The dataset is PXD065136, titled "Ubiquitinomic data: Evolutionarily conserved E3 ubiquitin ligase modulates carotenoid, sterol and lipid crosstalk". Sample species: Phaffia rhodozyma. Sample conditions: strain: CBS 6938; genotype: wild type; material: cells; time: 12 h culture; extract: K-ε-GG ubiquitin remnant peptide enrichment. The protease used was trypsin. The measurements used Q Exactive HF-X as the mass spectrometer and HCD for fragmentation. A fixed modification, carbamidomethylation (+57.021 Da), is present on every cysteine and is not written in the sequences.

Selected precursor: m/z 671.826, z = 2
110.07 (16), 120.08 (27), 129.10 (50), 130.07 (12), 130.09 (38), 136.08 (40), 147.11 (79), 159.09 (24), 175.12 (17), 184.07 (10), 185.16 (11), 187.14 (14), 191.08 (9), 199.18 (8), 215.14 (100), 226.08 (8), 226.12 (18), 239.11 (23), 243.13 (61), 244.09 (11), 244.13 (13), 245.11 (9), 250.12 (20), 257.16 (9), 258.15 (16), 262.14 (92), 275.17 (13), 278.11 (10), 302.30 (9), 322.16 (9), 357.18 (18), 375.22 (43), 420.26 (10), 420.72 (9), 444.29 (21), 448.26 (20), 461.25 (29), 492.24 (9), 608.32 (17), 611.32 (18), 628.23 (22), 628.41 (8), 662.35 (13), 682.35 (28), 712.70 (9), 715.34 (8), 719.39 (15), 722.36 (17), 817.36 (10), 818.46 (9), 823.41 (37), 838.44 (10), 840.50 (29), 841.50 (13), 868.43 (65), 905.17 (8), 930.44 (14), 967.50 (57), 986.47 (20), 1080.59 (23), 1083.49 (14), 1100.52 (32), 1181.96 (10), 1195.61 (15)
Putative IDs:
1. LENYTNFWQK	99%
Modifications: none | Theoretical neutral mass: 1341.6354 Da | Explained intensity: 47% | Organism: Phaffia rhodozyma
Assigned peaks:
110.07 16 unknown
120.08 27 imm F
129.10 50 y1-H2O+
130.07 12 unknown
130.09 38 y1-NH3+
136.08 40 imm Y
147.11 79 y1+
159.09 24 imm W
175.12 17 unknown
184.07 10 unknown
185.16 11 unknown
187.14 14 unknown
191.08 9 unknown
199.18 8 unknown
215.14 100 a2+
226.08 8 internal EN-H2O
226.12 18 unknown
239.11 23 unknown
243.13 61 b2+
244.09 11 internal EN
244.13 13 unknown
245.11 9 unknown
250.12 20 internal NY-CO
257.16 9 y2-H2O+
258.15 16 y2-NH3+
262.14 92 unknown
275.17 13 y2+
278.11 10 internal NY
302.30 9 unknown
322.16 9 unknown
357.18 18 b3+
375.22 43 unknown
420.26 10 unknown
420.72 9 unknown
444.29 21 unknown
448.26 20 unknown
461.25 29 y3+
492.24 9 unknown
608.32 17 y4+
611.32 18 unknown
628.23 22 unknown
628.41 8 unknown
662.35 13 unknown
682.35 28 unknown
712.70 9 unknown
715.34 8 unknown
719.39 15 unknown
722.36 17 y5+
817.36 10 unknown
818.46 9 unknown
823.41 37 y6+
838.44 10 unknown
840.50 29 unknown
841.50 13 unknown
868.43 65 unknown
905.17 8 unknown
930.44 14 unknown
967.50 57 unknown
986.47 20 y7+
1080.59 23 unknown
1083.49 14 y8-NH3+
1100.52 32 y8+
1181.96 10 unknown
1195.61 15 unknown